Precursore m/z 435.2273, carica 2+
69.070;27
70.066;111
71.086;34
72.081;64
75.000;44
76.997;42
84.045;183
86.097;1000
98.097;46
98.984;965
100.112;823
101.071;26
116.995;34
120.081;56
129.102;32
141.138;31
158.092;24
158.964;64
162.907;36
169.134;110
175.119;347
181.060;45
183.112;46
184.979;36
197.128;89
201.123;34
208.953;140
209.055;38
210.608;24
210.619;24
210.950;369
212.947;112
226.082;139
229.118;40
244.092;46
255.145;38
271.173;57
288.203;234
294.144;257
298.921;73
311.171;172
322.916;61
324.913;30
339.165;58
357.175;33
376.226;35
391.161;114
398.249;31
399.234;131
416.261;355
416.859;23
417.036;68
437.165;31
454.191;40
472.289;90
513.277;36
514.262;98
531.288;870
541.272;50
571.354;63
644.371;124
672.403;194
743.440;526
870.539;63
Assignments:
y1: 175.119
y2: 288.203
y3: 416.261
y4: 531.288
y5: 644.371
b2: 226.082
b3: 339.165
b4: 454.191
y1-NH3: 158.092
y2-NH3: 271.173
y3-H2O: 398.249
y3-NH3: 399.234
y4-H2O: 513.277
y4-NH3: 514.262
b2-NH3: 209.055
b4-NH3: 437.165
a1: 84.045
a3: 311.171
internal ID-CO: 201.123
internal ID: 229.118
internal DQ: 244.092
internal IDQ: 357.175
immonium L/I: 86.097
immonium Q: 101.071
Best candidate: (-17.03)-QNIDQIR
Certainty: high
PTMs: cyclisation to pyroglutamate on the N-terminus; Calculated monoisotopic mass: 868.4403 Da; Precursor error: -0.3 ppm; Matched intensity: 45%; Backbone bonds with an ion: 5 of 6; Protein's organism: Nitrososphaera viennensis; Residues the ladder does not order: Q1-N2

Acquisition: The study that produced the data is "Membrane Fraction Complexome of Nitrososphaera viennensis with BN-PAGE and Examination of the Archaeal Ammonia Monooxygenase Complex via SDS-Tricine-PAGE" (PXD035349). The sample analysed here came from Nitrososphaera viennensis EN76. Membrane fractions were isolated by ultracentrifugation, solubilised with DDM and separated by 3-12% BN-PAGE or 15% SDS-Tricine-PAGE. Gel bands were reduced, alkylated and digested with trypsin, chymotrypsin or GluC, then desalted on C18 StageTips. Analysis by nanoLC-MS/MS on a Q Exactive HF-X with HCD. Sample details: strain: EN76; material: membrane fraction; medium: freshwater medium with ammonium chloride and pyruvate; setting: continuous bioreactor culture; extract: n-dodecyl-beta-D-maltoside solubilised membrane proteins, gel bands. The peptides come from proteins digested with trypsin. Fragments with a clear isotope pattern were recalculated as singly charged ions.